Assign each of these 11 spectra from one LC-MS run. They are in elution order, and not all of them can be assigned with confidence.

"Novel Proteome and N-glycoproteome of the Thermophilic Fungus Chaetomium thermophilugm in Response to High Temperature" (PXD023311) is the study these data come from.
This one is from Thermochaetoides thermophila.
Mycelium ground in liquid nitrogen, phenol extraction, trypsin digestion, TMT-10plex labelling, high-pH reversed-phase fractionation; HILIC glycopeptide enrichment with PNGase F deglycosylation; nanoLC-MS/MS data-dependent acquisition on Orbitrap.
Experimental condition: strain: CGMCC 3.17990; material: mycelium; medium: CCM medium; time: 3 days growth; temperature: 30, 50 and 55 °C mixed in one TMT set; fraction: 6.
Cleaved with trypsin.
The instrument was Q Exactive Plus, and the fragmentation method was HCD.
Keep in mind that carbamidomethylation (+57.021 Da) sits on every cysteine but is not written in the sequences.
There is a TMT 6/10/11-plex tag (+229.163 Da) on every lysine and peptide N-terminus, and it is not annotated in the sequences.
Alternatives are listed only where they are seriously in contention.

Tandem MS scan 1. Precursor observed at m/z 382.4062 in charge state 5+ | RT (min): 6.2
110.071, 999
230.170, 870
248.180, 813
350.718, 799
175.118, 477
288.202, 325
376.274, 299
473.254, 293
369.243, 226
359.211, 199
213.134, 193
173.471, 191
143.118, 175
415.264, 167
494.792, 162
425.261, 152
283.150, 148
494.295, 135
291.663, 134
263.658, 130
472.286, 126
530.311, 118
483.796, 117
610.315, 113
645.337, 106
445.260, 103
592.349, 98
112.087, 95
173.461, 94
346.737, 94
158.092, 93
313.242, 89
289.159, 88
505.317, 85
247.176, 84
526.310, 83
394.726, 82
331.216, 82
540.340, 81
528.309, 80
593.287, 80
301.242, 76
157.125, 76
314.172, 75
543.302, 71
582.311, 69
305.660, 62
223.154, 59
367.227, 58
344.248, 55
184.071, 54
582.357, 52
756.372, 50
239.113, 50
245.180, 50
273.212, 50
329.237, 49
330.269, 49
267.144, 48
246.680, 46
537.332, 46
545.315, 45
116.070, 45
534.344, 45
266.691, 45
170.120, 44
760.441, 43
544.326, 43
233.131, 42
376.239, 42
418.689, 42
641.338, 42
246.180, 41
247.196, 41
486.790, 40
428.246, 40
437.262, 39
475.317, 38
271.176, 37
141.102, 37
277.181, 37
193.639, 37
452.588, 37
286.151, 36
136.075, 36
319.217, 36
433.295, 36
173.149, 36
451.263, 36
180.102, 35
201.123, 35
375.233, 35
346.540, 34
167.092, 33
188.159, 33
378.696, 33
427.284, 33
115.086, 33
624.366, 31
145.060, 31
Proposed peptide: ENHQN[+0.9840]GKDTHIR
Probability correct: 0.85
Competing matches: ENHQ[+0.9840]NGKDTHIR, 0.05
Peak labels for the first candidate:
y_1: 175.118
y_2: 288.202
y_3: 425.261
y_3++: 213.134
y_4: 526.310
y_4++: 263.658
y_5: 641.338
y_7++: 528.309
b_1: 359.211
b_2: 473.254
b_3: 610.315
b_3++: 305.660
y_1-NH3: 158.092
y_2-NH3: 271.176
b_3-NH3: 593.287
b_5-NH3++: 418.689
a_1: 331.216
a_2: 445.260
internal N[+0.9840]GK: 530.311
internal N[+0.9840]GKD: 645.337
imm(H): 110.071
imm(R-NH3): 112.087
intact tag: 230.170

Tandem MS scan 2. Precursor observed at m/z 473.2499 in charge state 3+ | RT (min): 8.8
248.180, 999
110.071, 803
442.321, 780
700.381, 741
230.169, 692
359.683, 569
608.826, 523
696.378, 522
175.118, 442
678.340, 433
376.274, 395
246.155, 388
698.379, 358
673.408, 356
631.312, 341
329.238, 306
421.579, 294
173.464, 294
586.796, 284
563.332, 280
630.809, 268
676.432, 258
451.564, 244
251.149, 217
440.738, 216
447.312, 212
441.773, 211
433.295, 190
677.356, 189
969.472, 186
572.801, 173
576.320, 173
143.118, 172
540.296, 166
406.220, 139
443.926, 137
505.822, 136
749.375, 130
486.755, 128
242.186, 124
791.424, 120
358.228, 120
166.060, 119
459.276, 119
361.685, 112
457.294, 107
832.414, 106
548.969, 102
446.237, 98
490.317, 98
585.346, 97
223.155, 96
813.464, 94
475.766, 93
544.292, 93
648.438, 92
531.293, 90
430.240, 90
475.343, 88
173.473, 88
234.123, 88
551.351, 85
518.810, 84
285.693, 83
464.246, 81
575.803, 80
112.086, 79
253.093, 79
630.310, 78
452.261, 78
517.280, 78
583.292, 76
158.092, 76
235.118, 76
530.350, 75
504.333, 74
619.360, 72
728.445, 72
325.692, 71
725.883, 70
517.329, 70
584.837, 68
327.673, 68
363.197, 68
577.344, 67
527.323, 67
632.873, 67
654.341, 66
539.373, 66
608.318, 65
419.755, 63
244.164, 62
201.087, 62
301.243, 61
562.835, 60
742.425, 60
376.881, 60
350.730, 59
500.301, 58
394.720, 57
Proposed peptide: QVQDIHAEAR with a sodium ion in place of a proton (+21.982 Da) (unlocalised)
Probability correct: 0.90
Peak labels:
y_1: 175.118
y_2: 246.155
y_4: 446.237
y_5: 583.292
y_6: 696.378
b_1: 358.228
b_2: 457.294
b_3: 585.346
b_6++: 486.755
b_8++: 586.796
y_1-NH3: 158.092
imm(H): 110.071
imm(R-NH3): 112.086
intact tag: 230.169

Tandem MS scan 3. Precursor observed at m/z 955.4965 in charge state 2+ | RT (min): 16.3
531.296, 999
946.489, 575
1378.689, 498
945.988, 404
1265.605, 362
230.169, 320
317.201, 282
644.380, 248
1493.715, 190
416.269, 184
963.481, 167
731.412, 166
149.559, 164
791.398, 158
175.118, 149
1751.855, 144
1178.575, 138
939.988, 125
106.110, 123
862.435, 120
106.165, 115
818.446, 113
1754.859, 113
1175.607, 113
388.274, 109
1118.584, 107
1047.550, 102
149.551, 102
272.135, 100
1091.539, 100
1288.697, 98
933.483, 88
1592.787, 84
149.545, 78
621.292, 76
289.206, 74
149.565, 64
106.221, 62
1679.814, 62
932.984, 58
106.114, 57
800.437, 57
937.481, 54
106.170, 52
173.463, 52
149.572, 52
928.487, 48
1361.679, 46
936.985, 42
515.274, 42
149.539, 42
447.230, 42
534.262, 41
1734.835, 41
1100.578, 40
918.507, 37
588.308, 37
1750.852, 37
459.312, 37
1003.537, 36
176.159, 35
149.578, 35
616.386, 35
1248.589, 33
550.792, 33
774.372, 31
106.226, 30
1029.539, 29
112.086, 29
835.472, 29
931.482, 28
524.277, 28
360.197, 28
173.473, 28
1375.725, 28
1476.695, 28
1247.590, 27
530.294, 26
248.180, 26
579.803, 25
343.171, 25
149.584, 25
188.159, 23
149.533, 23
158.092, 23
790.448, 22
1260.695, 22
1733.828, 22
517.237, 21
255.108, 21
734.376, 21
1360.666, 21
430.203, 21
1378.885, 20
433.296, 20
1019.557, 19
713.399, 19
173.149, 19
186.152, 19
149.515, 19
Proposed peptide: SVDISSQTAGLSSSANR via the M+1 peak
Probability correct: 0.99
Peak labels:
y_1: 175.118
y_3: 360.197
y_4: 447.230
y_5: 534.262
y_6: 621.292
y_7: 734.376
y_8: 791.398
y_9: 862.435
y_10: 963.481
y_11: 1091.539
y_12: 1178.575
y_13: 1265.605
y_14: 1378.689
y_15: 1493.715
y_16: 1592.787
b_1: 317.201
b_2: 416.269
b_3: 531.296
b_4: 644.380
b_5: 731.412
b_6: 818.446
b_8: 1047.550
b_9: 1118.584
b_10: 1175.607
b_11: 1288.697
b_12: 1375.725
y_1-NH3: 158.092
y_2-NH3: 272.135
y_3-NH3: 343.171
y_4-NH3: 430.203
y_5-NH3: 517.237
y_8-NH3: 774.372
y_13-H2O: 1247.590
y_13-NH3: 1248.589
y_14-H2O: 1360.666
y_15-NH3: 1476.695
b_5-H2O: 713.399
b_6-H2O: 800.437
b_7-H2O: 928.487
b_8-H2O: 1029.539
b_9-H2O: 1100.578
a_1: 289.206
a_2: 388.274
a_4: 616.386
a_6: 790.448
a_8: 1019.557
a_11: 1260.695
parent-H2O++: 945.988
imm(R-NH3): 112.086
intact tag: 230.169
parent-H2O++ M+1: 946.489
y_14-H2O M+1: 1361.679

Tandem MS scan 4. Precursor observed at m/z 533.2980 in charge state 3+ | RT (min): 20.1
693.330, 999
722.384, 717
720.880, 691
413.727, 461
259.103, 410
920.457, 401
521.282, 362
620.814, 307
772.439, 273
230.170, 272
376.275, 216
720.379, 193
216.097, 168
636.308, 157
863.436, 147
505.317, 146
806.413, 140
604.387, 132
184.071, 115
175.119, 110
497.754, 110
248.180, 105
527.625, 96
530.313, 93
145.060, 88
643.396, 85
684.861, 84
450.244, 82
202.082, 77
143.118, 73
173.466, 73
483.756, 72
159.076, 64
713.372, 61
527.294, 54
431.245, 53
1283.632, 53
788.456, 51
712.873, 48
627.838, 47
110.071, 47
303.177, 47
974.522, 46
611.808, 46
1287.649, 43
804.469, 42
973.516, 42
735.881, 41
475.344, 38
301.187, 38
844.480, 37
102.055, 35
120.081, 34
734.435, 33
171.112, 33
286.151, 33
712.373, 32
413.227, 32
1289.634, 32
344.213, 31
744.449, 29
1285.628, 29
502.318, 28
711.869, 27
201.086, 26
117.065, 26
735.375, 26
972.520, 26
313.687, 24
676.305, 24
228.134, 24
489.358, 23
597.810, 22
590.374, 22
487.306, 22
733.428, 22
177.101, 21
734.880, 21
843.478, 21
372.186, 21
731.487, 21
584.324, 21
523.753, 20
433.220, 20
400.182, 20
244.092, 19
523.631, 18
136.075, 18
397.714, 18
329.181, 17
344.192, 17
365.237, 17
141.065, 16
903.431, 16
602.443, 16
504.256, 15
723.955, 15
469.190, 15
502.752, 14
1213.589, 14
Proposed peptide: NSVLEAEVEK and a sodium ion in place of a proton (+21.982 Da), position not fixed by the fragments
Probability correct: 0.90
Peak labels:
y_1: 376.275
y_2: 505.317
y_3: 604.387
y_5++: 413.727
y_8++: 584.324
y_9++: 627.838
b_1: 344.213
b_2: 431.245
b_3: 530.313
b_4: 643.396
b_5: 772.439
b_6: 843.478
y_2-H2O: 487.306
a_3: 502.318
a_5: 744.449
parent-H2O+++: 527.294
parent-NH3+++: 527.625
imm(E): 102.055
intact tag: 230.170

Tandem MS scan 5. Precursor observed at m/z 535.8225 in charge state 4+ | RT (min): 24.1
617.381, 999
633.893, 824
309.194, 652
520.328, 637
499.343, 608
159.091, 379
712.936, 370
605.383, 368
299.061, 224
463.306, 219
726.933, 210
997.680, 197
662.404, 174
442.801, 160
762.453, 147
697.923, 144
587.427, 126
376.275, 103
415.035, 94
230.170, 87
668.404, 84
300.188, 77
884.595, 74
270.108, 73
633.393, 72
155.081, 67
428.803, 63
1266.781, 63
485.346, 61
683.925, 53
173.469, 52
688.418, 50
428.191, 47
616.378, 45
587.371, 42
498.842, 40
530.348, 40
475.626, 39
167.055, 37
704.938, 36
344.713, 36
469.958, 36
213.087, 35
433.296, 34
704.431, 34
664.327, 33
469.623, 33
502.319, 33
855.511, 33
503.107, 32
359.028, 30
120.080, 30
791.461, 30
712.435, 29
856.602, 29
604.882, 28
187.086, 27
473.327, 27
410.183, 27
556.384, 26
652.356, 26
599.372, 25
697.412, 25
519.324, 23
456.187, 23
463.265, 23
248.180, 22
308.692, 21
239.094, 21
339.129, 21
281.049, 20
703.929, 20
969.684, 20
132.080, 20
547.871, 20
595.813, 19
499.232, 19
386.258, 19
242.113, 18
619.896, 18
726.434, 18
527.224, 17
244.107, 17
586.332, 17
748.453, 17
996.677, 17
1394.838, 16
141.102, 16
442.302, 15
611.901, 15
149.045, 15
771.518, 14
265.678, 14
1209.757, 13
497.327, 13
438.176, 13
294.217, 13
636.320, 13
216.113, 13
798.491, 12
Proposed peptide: KPSILPN[+0.9840]GWAPGSK
Probability correct: 0.99
Peak labels:
y_1: 376.275
y_2: 463.306
y_3: 520.328
y_4: 617.381
y_4++: 309.194
y_5: 688.418
y_5++: 344.713
b_1: 587.427
b_1++: 294.217
b_3: 771.518
b_3++: 386.258
b_4: 884.595
b_4++: 442.801
b_5: 997.680
b_5++: 499.343
b_6++: 547.871
b_7: 1209.757
b_7++: 605.383
b_8: 1266.781
b_8++: 633.893
b_9++: 726.933
b_10++: 762.453
y_3-H2O: 502.319
y_4-H2O: 599.372
y_4-H2O++: 300.188
a_4: 856.602
a_5: 969.684
internal PG: 155.081
internal PN[+0.9840]: 213.087
internal GW-CO: 216.113
internal PGS: 242.113
internal GW: 244.107
internal PN[+0.9840]G: 270.108
internal PN[+0.9840]GW: 456.187
internal PN[+0.9840]GWA: 527.224
imm(W): 159.091
intact tag: 230.170

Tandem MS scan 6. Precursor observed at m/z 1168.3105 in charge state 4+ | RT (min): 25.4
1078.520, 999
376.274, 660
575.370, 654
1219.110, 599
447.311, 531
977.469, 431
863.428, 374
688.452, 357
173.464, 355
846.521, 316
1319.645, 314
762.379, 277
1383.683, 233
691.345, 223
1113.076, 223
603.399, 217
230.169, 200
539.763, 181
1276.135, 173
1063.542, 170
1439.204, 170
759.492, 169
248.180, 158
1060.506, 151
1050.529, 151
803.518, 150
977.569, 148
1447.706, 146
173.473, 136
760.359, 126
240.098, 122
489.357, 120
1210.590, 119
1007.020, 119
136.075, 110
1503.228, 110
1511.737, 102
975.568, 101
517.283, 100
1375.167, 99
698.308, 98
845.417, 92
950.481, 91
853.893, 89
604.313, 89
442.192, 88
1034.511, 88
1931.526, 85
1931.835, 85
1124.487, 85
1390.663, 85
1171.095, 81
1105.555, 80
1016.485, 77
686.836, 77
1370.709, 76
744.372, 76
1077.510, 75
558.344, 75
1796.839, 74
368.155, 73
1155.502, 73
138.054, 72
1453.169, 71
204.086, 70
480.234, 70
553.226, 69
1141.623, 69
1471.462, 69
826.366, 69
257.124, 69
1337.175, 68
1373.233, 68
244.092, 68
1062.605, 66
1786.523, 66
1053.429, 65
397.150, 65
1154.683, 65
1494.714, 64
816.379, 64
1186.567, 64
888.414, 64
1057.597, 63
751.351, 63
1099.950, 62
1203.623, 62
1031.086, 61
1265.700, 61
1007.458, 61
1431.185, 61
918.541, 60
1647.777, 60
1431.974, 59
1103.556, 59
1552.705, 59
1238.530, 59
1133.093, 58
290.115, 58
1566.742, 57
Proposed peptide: EASSSATNTPTNEQQQQSNPDVNLNREETEYMSALQAK via the M+1 peak
Probability correct: 0.98
Peak labels:
y_1: 376.274
y_2: 447.311
y_3: 575.370
y_4: 688.452
y_5: 759.492
y_6: 846.521
y_7: 977.569
y_10: 1370.709
y_16++: 1063.542
y_17++: 1113.076
y_19++: 1219.110
y_20++: 1276.135
y_21++: 1319.645
y_22++: 1383.683
y_23++: 1447.706
y_24++: 1511.737
b_3: 517.283
b_4: 604.313
b_5: 691.345
b_6: 762.379
b_7: 863.428
b_8: 977.469
b_9: 1078.520
b_12: 1390.663
b_14: 1647.777
y_3-NH3: 558.344
y_19-NH3++: 1210.590
y_22-NH3++: 1375.167
y_23-NH3++: 1439.204
y_24-NH3++: 1503.228
y_25-H2O++: 1566.742
b_6-H2O: 744.372
b_7-H2O: 845.417
b_9-H2O: 1060.506
a_9: 1050.529
internal NE: 244.092
internal QQ: 257.124
internal MSA: 290.115
internal PTNE: 442.192
internal PTNEQQ: 698.308
imm(Y): 136.075
intact tag: 230.169

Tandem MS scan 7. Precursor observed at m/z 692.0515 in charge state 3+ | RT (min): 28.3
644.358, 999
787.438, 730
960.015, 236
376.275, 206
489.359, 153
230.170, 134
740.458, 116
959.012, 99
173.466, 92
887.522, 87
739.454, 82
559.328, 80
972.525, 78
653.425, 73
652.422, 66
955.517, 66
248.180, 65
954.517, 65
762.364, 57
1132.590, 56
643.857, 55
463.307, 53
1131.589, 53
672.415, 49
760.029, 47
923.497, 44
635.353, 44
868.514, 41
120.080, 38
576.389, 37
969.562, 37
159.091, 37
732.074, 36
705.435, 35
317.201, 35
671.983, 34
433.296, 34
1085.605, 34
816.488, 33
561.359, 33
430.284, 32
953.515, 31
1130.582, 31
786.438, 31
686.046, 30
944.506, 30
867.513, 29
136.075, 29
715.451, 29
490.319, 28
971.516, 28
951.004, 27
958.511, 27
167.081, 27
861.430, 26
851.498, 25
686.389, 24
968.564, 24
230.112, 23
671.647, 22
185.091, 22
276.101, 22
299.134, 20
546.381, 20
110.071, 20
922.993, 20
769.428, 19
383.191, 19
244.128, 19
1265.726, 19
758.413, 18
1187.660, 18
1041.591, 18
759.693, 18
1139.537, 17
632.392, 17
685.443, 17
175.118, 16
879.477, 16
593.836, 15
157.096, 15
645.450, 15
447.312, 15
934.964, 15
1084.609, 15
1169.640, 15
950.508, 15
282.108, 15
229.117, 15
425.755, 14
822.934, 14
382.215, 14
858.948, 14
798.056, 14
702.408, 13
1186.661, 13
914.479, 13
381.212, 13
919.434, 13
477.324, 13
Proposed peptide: not identified

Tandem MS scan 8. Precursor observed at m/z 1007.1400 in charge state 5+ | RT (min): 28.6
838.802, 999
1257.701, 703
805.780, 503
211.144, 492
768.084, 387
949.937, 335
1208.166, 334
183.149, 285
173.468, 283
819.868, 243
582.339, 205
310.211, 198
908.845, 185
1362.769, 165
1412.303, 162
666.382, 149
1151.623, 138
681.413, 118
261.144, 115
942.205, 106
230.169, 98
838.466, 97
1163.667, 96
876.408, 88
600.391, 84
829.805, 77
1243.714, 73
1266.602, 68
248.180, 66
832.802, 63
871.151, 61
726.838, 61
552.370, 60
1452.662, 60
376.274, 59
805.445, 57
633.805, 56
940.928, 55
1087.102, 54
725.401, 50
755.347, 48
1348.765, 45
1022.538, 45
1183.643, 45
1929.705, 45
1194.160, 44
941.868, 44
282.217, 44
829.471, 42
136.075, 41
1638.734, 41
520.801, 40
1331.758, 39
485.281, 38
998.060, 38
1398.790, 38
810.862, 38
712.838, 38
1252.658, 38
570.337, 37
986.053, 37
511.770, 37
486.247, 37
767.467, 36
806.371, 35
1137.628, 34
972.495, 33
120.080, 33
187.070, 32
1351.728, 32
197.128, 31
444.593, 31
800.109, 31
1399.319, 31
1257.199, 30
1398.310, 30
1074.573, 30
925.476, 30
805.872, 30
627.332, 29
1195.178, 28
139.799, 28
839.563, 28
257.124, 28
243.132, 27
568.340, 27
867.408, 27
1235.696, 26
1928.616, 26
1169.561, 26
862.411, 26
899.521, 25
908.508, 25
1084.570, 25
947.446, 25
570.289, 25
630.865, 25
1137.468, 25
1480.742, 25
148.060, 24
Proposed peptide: NRPAVPVAEPAPEKEEELVPLVPLVPPKEPEDEDGEGEIE via the M+1 peak
Probability correct: 0.90
Peak labels:
y_1: 148.060
y_2: 261.144
y_15++: 949.937
b_5: 767.467
b_9: 1163.667
b_9++: 582.339
b_10++: 630.865
b_11: 1331.758
b_11++: 666.382
b_16++: 1087.102
b_17++: 1151.623
b_17+++: 768.084
b_18++: 1208.166
b_18+++: 805.780
b_19++: 1257.701
b_19+++: 838.802
b_20+++: 871.151
b_21++: 1362.769
b_21+++: 908.845
b_22++: 1412.303
b_22+++: 941.868
y_2-H2O: 243.132
y_15-H2O++: 940.928
internal PL-CO: 183.149
internal GE: 187.070
internal VP: 197.128
internal PL: 211.144
internal LVP: 310.211
internal PPK: 552.370
internal PPKE: 681.413
internal PKEPED: 925.476
intact tag: 230.169
b_22+++ M+1: 942.205

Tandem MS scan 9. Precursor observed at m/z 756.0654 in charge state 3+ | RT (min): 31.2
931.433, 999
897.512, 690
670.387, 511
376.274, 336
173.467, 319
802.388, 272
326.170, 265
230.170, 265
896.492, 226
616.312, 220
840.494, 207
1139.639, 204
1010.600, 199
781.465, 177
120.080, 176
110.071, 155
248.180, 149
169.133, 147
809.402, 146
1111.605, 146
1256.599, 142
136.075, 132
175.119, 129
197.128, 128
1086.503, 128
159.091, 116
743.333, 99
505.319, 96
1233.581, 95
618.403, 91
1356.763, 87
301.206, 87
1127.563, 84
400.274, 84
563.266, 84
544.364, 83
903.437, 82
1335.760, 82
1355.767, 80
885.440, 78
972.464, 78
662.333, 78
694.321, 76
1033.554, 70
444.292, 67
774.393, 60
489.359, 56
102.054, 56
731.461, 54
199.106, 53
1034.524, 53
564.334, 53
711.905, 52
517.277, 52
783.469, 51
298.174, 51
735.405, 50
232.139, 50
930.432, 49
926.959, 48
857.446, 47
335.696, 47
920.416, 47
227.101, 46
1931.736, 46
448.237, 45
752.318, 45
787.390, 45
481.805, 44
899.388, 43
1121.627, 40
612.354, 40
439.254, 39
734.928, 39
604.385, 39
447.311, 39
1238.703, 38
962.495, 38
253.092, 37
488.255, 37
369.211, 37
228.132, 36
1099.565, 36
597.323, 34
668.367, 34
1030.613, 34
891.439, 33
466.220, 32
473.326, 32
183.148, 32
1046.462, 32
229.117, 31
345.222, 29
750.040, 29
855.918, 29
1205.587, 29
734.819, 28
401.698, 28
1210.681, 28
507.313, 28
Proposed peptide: Q[+0.9840]EQWEPVELGGLPEVAVR
Probability correct: 0.95
Peak labels:
y_1: 175.119
y_3: 345.222
y_4: 444.292
y_6: 670.387
y_6++: 335.696
y_7: 783.469
y_8: 840.494
y_9: 897.512
y_10: 1010.600
y_11: 1139.639
y_12: 1238.703
y_13: 1335.760
b_2: 488.255
b_3: 616.312
b_4: 802.388
b_5: 931.433
b_7: 1127.563
b_8: 1256.599
y_11-H2O: 1121.627
a_4: 774.393
a_5: 903.437
a_7: 1099.565
internal LGG: 228.132
internal EPV: 326.170
internal PVEL: 439.254
imm(E): 102.054
imm(W): 159.091
intact tag: 230.170

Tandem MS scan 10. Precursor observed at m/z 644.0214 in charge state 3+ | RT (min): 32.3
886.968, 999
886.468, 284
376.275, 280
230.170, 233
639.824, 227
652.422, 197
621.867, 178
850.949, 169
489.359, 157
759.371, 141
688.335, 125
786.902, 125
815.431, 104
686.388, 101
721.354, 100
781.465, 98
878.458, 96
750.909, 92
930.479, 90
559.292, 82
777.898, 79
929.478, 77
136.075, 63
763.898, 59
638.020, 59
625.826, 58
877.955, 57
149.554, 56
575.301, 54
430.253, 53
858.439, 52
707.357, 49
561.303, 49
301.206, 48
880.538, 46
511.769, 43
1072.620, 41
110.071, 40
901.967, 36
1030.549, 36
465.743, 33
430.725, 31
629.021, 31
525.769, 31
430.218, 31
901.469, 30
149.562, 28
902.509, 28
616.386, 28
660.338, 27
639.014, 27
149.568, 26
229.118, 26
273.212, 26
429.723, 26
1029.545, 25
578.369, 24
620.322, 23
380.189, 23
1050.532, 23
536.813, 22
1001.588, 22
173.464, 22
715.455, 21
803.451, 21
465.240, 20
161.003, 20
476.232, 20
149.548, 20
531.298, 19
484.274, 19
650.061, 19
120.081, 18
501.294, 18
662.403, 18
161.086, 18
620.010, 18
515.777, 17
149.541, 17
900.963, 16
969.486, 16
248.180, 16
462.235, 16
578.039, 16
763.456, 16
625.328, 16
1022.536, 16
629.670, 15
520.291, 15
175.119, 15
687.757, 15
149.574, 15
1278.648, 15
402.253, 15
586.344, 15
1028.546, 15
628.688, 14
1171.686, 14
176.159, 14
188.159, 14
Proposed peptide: AEEEAVAVVEYIK + a sodium ion in place of a proton (+21.982 Da) (site open)
Probability correct: 0.90
Peak labels:
y_1: 376.275
y_2: 489.359
y_3: 652.422
y_4: 803.451
y_5: 902.509
y_6: 1001.588
y_6++: 501.294
y_7: 1072.620
y_7++: 536.813
y_8: 1171.686
y_8++: 586.344
y_9++: 621.867
y_10++: 686.388
y_11++: 750.909
y_12++: 815.431
b_1: 301.206
b_2: 430.253
b_3: 559.292
b_4: 688.335
b_5: 759.371
b_6: 858.439
b_7: 929.478
b_8: 1028.546
b_10: 1278.648
a_1: 273.212
a_2: 402.253
a_3: 531.298
a_4: 660.338
parent-H2O+++: 638.020
imm(Y): 136.075
intact tag: 230.170
b_7 M+1: 930.479

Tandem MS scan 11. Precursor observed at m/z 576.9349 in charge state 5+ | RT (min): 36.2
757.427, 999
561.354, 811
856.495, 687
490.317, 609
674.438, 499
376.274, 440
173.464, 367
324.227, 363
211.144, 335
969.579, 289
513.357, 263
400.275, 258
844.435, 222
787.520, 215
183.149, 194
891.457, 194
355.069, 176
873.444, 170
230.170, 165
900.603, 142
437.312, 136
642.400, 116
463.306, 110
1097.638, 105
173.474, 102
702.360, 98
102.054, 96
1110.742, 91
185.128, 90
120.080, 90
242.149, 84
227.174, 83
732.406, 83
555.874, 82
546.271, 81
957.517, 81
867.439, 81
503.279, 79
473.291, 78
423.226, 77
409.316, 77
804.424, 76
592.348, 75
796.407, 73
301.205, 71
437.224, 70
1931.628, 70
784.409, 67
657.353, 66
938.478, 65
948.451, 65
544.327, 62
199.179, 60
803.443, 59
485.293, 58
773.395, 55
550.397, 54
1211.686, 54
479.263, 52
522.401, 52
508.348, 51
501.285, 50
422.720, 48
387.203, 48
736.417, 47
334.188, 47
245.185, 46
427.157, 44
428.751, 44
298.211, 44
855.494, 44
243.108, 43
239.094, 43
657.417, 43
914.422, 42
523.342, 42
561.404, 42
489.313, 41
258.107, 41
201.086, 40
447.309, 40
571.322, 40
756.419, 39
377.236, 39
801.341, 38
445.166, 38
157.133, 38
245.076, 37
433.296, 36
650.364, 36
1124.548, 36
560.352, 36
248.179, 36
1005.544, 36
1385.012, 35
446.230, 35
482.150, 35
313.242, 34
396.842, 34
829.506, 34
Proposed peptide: AVLEDVLQNSDAEGVPLLILANK via the M+1 peak
Probability correct: 0.99
Peak labels:
y_1: 376.274
y_2: 490.317
y_3: 561.354
y_4: 674.438
y_5: 787.520
y_6: 900.603
y_8: 1110.742
y_8++: 555.874
b_1: 301.205
b_2: 400.275
b_3: 513.357
b_4: 642.400
b_5: 757.427
b_6: 856.495
b_7: 969.579
b_8: 1097.638
b_9: 1211.686
y_2-NH3: 473.291
y_3-NH3: 544.327
y_4-NH3: 657.417
internal LA-CO: 157.133
internal PL-CO: 183.149
internal LA: 185.128
internal LL-CO: 199.179
internal AE: 201.086
internal PL: 211.144
internal LL: 227.174
internal LQ: 242.149
internal QN: 243.108
internal ED: 245.076
internal AEG: 258.107
internal ILA: 298.211
internal PLL: 324.227
internal PLLI: 437.312
internal QNSD: 445.166
internal PLLIL: 550.397
imm(E): 102.054
intact tag: 230.170